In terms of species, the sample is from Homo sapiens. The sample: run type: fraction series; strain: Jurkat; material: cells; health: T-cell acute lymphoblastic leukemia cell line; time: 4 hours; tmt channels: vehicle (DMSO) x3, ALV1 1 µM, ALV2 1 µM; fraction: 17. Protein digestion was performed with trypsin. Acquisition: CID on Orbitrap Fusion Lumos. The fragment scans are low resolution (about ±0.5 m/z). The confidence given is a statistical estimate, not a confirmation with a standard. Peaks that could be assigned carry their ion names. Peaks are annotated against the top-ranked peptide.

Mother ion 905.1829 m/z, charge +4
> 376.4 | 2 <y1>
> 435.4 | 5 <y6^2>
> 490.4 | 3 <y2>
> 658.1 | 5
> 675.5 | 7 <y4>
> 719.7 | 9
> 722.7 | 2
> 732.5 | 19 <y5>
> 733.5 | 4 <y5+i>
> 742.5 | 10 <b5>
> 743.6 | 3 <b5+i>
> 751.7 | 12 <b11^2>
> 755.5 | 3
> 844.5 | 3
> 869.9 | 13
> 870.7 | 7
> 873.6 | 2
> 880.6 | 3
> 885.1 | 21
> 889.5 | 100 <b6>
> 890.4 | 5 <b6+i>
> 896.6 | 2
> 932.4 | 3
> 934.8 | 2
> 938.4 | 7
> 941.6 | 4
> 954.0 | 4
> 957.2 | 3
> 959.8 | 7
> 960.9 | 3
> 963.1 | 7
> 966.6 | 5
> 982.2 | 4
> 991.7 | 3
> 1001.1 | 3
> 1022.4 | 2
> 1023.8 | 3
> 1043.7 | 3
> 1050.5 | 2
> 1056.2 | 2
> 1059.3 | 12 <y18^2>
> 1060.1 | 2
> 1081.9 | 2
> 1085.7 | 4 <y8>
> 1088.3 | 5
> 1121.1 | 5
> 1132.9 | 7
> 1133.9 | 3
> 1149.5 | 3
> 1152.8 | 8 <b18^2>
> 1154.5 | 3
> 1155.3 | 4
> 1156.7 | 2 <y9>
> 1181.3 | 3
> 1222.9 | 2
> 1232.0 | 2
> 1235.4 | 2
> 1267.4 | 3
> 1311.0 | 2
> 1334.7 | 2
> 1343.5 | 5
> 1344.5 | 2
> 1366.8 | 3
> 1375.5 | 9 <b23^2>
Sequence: [TMT6plex]-GNILDM[Oxidation]VLREDGEDENEEGTASEHGGQNK[TMT6plex] [0.99]
Mass error: +2.0 ppm
Protein match: Fanconi anemia group I protein (FANCI, Q9NVI1)
Location: 1291-1319
Precursor neutral mass: 3616.702 Da
Order not fixed by the main ion series: G1-D5, V7-D11, G12-E18, G19-T20, S22-E23, G26-Q27